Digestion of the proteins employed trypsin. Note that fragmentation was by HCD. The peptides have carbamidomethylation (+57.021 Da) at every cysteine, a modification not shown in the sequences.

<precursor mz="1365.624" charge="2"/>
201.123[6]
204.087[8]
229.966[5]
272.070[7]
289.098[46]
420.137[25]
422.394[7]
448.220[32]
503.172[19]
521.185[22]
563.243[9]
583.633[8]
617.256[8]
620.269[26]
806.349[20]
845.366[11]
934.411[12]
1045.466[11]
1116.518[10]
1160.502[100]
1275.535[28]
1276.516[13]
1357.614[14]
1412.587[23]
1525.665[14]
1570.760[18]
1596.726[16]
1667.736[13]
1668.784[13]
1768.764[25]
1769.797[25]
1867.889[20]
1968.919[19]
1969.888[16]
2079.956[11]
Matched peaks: y3+ +WDK (448.220) | y4+ +D (563.243) | y5+ +G (620.269) | y6+ +W (806.349) | y7+ +Q (934.411) | y9+ +PE (1160.502) | y10+ +D (1275.535) | y11+ +H (1412.587) | y12+ +L (1525.665) | y13+ +A (1596.726) | y14+ +A (1667.736) | y15+ +T (1768.764) | y16+ +V (1867.889) | y17+ +T (1968.919) | b2+ +CQ (289.098) | b3+ +M (420.137) | b4+ +T (521.185) | b14+ (1570.760) | y18-NH3+ (2079.956) | b2-NH3+ (272.070) | b4-H2O+ (503.172) | b7-H2O+ (845.366) | b9-H2O+ (1045.466) | b10-H2O+ (1116.518) | internal TV (201.123)
Sequence: CQMTLQTVTAALHDPEQWGDWDK
Reliability: high, 99%
Molecular formula: C118H176N32O39S2
Theoretical neutral mass: 2729.2214 Da
Intensity explained: 82%
Precursor neutral mass: 2729.233 Da
Order taken from the database: C1-Q2, L5-Q6, P15-E16, W21-K23